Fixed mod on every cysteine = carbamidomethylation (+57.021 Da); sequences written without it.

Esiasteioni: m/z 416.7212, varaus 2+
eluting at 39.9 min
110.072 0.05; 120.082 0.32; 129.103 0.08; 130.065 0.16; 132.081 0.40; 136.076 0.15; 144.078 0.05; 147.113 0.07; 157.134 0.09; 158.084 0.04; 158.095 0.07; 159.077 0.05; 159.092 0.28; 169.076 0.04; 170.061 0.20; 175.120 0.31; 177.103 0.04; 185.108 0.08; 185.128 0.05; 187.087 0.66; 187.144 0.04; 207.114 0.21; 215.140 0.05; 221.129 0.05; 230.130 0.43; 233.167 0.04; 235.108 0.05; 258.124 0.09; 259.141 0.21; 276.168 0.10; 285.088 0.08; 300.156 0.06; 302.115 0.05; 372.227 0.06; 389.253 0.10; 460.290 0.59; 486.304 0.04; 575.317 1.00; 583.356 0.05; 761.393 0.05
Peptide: AWDALTR
Confidence in the match: 99%
PTMs: none | Precursor error: +4.7 ppm | Matched intensity: 56% | Cleavages seen: 6 of 6 | Observed mass: 831.428 Da | Stretches of unproven order: none
Matched peaks: 157.134 (internal-AL-CO); 158.095 (y1-NH3); 159.092 (imm W); 175.120 (y1); 185.128 (internal-AL); 187.144 (internal-LT-CO); 215.140 (internal-LT); 230.130 (a2); 258.124 (b2); 259.141 (y2-NH3); 276.168 (y2); 300.156 (internal-DAL); 302.115 (internal-WD); 372.227 (y3-NH3); 389.253 (y3); 460.290 (y4); 575.317 (y5); 761.393 (y6)

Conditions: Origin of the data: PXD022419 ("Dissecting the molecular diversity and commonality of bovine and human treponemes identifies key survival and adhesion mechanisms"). Proteins were digested with trypsin. Acquired on Q Exactive.